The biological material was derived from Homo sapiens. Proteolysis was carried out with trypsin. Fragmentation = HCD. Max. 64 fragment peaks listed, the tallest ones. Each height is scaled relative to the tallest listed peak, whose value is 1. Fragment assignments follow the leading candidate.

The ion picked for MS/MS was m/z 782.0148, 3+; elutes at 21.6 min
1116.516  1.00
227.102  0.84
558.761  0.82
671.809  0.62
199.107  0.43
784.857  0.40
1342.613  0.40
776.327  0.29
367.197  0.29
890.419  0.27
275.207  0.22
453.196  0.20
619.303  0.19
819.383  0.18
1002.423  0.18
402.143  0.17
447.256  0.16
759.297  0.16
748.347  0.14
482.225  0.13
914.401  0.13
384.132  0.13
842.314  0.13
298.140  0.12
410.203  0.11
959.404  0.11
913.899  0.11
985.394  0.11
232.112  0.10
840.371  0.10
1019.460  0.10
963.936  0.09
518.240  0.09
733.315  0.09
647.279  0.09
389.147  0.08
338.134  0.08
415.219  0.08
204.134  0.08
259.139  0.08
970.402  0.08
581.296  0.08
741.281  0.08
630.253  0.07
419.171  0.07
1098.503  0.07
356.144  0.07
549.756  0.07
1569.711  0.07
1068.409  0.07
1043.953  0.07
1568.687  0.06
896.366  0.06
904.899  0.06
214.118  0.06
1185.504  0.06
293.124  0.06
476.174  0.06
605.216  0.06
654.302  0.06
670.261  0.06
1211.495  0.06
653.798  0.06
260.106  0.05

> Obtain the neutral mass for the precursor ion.
The value is 2343.023 Da, the product of (m/z − 1.00728) and 3.

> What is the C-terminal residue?
That is lysine (K).

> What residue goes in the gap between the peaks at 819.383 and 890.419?
A difference of 71.036 is observed; it matches alanine (A), residue mass 71.037.

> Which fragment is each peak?
275.21 (y2), 447.26 (y4), 619.30 (y6), 748.35 (y7), 819.38 (y8), 890.42 (y9), 1019.46 (y10), 1116.52 (y11), 558.76 (y11^2), 1342.61 (y13), 671.81 (y13^2), 784.86 (y15^2), 913.90 (y17^2), 259.14 (b2), 419.17 (b3), 518.24 (b4), 647.28 (b5), 776.33 (b6), 1002.42 (b8), 1098.50 (y11-H2O), 549.76 (y11-H2O^2), 840.37 (y16-H2O^2), 904.90 (y17-H2O^2), 402.14 (b3-NH3), 630.25 (b5-NH3), 759.30 (b6-NH3), 985.39 (b8-NH3), 1211.50 (b10-NH3), 199.11 (internal EP-CO), 227.10 (internal EP), 232.11 (internal C[+57.0215]V-CO), 260.11 (internal C[+57.0215]V), 298.14 (internal PEA), 338.13 (internal EEP-H2O), 356.14 (internal EEP), 389.15 (internal C[+57.0215]VE), 453.20 (internal EPEP), 914.40 (y17^2 iso1)

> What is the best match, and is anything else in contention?
[+43.0058]-KSC[+57.0215]VEEPEPEPEAAEGDGDKK
Conf.: 99%

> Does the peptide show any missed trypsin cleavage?
The missed-cleavage count is 2, with no cut after K1 and K20.

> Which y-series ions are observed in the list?
y2, y4, y6, y7, y8, y9, y10, y11, y13, y15 and y17.

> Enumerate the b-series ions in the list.
b2, b3, b4, b5, b6 and b8.

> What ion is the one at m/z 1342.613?
The peak at m/z 1342.613 comes from y13, that is, the last 13 residues (PEPEAAEGDGDKK), charge 1+.